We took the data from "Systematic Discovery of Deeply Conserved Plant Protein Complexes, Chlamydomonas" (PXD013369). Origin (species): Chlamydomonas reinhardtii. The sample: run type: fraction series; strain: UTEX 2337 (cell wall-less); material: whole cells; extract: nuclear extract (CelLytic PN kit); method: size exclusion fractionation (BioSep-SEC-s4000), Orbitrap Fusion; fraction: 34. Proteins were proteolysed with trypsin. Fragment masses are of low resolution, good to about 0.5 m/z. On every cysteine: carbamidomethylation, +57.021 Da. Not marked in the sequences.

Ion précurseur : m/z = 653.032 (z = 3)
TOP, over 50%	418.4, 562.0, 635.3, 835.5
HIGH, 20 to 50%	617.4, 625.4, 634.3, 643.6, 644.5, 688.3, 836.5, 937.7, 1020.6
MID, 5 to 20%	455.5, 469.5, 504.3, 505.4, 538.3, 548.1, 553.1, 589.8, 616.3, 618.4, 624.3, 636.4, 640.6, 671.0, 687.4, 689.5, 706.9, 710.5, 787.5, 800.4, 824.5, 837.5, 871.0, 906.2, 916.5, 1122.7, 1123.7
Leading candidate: KVAVLGAAGGIGQPLSM[Oxidation]LMK
Confidence: 0.50
Not ruled out: KVAVLGAAGGIGQPLSMLM[Oxidation]K, 0.40
Precursor neutral mass: 1956.074 Da
Assignments for the leading candidate: y7 835.5; b13++ 562.0; y7++ 418.4; y7 13C 836.5; y5 625.4; y9 1020.6; b11 937.7; b13 1122.7; b10 824.5; b19++ or y19-H2O++ 906.2; b8 or b16++ 710.5; b11++ 469.5; y12++ 624.3; b13 13C 1123.7; b13-H2O++ 553.1; y4 538.3